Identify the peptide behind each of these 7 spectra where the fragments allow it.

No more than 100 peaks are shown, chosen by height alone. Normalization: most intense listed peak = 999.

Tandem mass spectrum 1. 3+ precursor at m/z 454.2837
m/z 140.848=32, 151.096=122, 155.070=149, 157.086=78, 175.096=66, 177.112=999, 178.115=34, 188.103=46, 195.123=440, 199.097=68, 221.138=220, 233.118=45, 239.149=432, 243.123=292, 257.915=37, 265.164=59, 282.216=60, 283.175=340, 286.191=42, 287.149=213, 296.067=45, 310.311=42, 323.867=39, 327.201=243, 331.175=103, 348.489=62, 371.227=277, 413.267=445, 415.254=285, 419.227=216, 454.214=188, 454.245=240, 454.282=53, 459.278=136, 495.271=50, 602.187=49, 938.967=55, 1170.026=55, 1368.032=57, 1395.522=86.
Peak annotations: no ion series assigned
Best match: not identified
Precursor neutral mass: 1359.829 Da

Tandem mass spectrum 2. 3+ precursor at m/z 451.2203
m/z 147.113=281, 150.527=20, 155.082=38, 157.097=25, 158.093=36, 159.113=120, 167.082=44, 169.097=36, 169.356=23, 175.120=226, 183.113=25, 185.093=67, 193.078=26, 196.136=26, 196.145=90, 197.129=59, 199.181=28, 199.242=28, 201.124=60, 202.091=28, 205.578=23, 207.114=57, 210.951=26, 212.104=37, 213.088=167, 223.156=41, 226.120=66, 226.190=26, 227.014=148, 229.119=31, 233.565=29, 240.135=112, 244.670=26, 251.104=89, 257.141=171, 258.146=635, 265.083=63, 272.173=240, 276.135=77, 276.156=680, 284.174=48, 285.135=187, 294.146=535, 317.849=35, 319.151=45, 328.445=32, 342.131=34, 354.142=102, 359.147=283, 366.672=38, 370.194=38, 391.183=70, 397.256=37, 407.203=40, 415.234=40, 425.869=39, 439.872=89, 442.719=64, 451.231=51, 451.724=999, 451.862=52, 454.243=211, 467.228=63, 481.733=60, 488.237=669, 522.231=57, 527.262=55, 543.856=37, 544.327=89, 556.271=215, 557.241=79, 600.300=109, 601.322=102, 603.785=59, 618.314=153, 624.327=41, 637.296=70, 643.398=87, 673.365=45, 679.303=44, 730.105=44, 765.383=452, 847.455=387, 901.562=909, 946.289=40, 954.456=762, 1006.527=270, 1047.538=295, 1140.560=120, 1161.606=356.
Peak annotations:
* 147.113 = y(1) +K
* 276.156 = y(2) +E
* 391.183 = y(3) +D
* 488.237 = y(4) +P
* 601.322 = y(5) +L
* 954.456 = y(8) +SEH
* 527.262 = y(9)²⁺ +V
* 1140.560 = y(10) +S
* 212.104 = b(2) +NP
* 258.146 = y(2)-H2O
* 467.228 = b(5)-H2O
* 342.131 = int. PDE
* 354.142 = int. SEH
* 637.296 = int. PSVSEH
Best match: NPSVSEHLPDEK (prob. 0.98)
Cleavages seen: 8 of 11 | Precursor neutral mass: 1350.639 Da

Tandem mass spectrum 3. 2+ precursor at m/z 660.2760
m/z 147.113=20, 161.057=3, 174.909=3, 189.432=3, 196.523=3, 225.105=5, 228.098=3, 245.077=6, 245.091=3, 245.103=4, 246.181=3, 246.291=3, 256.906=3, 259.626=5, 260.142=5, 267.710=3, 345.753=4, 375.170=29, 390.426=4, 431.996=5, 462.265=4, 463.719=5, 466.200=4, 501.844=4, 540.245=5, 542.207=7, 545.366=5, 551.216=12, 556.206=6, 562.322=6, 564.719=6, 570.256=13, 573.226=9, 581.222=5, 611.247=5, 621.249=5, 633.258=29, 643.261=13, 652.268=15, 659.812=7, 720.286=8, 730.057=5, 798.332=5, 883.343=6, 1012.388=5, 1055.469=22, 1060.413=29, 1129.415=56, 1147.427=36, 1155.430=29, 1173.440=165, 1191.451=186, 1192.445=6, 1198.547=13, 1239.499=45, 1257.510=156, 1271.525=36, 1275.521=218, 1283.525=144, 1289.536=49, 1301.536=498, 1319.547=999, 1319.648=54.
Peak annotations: no ion series assigned
Best match: unassigned
Precursor neutral mass: 1318.537 Da

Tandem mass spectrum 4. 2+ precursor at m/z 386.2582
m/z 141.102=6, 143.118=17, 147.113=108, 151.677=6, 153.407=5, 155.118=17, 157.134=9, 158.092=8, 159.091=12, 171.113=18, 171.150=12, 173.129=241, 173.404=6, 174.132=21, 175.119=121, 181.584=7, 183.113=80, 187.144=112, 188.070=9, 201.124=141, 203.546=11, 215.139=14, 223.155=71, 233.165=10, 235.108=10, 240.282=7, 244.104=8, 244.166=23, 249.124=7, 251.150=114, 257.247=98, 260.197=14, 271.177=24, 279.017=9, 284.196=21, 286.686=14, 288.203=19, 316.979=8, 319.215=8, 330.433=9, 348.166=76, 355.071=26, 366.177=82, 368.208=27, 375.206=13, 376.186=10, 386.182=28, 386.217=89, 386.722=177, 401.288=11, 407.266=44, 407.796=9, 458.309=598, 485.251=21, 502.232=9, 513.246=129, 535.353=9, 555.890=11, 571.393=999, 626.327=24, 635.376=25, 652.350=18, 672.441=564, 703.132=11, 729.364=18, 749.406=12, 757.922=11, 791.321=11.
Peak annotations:
* 175.119 = y(1) +R
* 288.203 = y(2) +I
* 401.288 = y(3) +L
* 458.309 = y(4) +G
* 571.393 = y(5) +L
* 672.441 = y(6) +T
* 201.124 = b(2) +VT
* 158.092 = y(1)-NH3
* 271.177 = y(2)-NH3
* 183.113 = b(2)-H2O
* 173.129 = a(2)
* 143.118 = int. LG-CO
* 171.113 = int. LG
* 187.144 = int. TL-CO
* 215.139 = int. TL
* 284.196 = int. LGL
* 174.132 = a(2) M+1
Best match: VTLGLIR (prob. 0.95)
Cleavages seen: 6 of 6 | Precursor neutral mass: 770.502 Da

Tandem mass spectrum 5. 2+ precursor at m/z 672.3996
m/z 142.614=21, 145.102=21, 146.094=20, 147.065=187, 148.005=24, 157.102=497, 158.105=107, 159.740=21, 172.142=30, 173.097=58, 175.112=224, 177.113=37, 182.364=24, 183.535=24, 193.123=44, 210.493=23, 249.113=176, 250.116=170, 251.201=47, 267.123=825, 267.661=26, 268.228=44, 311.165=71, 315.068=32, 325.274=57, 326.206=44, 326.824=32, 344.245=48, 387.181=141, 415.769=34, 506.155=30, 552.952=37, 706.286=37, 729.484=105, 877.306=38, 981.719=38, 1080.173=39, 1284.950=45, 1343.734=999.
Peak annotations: no ion series assigned
Best match: no confident match
Precursor neutral mass: 1342.785 Da

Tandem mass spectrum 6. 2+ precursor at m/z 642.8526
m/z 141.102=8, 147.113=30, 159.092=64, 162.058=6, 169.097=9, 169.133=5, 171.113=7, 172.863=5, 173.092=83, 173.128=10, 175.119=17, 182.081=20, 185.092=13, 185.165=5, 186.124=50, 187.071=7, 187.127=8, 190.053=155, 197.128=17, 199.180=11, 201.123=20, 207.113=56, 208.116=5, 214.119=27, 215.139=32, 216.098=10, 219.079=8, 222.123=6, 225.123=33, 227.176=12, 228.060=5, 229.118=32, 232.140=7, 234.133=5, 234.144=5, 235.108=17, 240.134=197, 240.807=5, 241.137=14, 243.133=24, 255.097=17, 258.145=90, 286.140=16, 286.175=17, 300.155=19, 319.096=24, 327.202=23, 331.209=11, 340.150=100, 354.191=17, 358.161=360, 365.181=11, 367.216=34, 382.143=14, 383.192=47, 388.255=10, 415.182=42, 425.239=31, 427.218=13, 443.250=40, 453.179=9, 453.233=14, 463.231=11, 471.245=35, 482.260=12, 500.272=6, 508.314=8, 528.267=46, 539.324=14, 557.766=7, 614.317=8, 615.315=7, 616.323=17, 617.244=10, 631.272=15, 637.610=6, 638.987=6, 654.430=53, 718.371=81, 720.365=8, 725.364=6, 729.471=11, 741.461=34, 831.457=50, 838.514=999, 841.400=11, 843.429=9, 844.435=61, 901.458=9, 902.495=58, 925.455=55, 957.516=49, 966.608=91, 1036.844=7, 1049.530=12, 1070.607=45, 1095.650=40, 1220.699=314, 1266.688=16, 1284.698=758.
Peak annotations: no ion series assigned
Best match: unassigned
Precursor neutral mass: 1283.691 Da

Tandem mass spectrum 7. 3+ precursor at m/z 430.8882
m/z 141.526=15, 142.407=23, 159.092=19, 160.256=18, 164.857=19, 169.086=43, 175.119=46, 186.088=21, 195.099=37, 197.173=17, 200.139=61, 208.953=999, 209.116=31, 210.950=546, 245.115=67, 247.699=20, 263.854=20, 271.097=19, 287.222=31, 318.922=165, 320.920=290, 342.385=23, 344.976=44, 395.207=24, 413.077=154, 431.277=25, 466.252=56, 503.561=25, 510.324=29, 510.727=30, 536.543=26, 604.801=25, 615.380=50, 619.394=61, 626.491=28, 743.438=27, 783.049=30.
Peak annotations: no ion series assigned
Best match: no confident match
Precursor neutral mass: 1289.643 Da

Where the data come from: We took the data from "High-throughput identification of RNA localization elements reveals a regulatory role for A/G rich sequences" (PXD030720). Sample organism: Mus musculus. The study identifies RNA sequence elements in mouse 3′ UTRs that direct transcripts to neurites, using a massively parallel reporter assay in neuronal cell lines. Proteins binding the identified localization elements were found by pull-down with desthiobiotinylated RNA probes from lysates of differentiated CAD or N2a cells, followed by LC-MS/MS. Desthiobiotinylated in vitro transcribed RNA probes on streptavidin beads incubated with differentiated CAD or N2a cell lysate; eluates TCA-precipitated, microwave-assisted trypsin digestion; nanoAcquity UPLC with Q Exactive, HCD; MaxQuant label-free. The protein sample was treated with trypsin for digestion. Measurements were performed with Q Exactive HF as the instrument. These are deconvoluted peaks, so an ion of higher charge, the precursor included, can appear at its 1+ m/z.